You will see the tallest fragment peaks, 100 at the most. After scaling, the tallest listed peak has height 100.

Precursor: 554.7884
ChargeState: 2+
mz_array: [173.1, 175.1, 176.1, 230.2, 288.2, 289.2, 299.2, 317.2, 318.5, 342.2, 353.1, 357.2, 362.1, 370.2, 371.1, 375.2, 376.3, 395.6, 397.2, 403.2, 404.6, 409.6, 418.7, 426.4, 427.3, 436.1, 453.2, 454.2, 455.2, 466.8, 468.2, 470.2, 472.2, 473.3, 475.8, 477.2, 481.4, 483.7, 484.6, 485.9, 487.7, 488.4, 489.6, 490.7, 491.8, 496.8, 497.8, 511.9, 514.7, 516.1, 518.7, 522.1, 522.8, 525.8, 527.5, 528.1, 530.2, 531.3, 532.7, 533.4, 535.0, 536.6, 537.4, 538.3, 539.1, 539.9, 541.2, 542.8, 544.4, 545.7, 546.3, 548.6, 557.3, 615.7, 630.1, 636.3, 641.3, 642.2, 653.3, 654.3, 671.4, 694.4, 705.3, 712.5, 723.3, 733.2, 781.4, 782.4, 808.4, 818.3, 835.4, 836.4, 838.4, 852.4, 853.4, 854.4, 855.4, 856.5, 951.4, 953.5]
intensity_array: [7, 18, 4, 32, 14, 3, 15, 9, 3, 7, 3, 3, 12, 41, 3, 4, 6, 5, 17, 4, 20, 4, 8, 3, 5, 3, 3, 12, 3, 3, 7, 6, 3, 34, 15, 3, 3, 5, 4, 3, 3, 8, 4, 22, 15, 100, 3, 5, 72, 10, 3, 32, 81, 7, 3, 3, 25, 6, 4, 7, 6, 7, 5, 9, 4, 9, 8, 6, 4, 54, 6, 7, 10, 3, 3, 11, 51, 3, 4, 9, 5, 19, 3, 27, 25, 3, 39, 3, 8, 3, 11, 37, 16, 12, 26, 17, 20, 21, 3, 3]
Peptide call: [+229.1629]-SHSLS[+79.9663]IR
Estimated probability: 0.95
Other contenders: [+229.1629]-SHS[+79.9663]LSIR 0.05
The doubt is over which residue is modified.
Modified residues: a TMT 6/10/11-plex tag on the N-terminus and phosphorylation on S5 | Formula: C41[13C]4H79N13[15N]O16P | Bond coverage: 5 of 6 | Taxon: Homo sapiens | Measured neutral mass: 1107.562 Da | Residues the ladder does not order: S3-L4
Ion assignments (first sequence): precursor-H2O^2 = 545.7 | b6-H3PO4 = 836.4 | b5-H3PO4 = 723.3 | y6-H3PO4 = 694.4 | y1 = 175.1 | y2 = 288.2 | b2 = 454.2 | b4-H2O = 636.3 | y5-H3PO4 = 557.3 | b4 = 654.3 | b1 = 317.2 | y4-H3PO4 = 470.2 | a2 = 426.4 | y3-H3PO4 = 357.2

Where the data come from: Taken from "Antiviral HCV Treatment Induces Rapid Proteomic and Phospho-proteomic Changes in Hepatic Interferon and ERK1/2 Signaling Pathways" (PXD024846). The sample derives from Homo sapiens. Conditions of this sample: material: liver biopsy; clinical group: chronic hepatitis C virus infection; treatment: before and after direct-acting antiviral therapy mixed in TMT plex. Acquired on Orbitrap Fusion. MS2 resolution: low (0.5 m/z tolerance).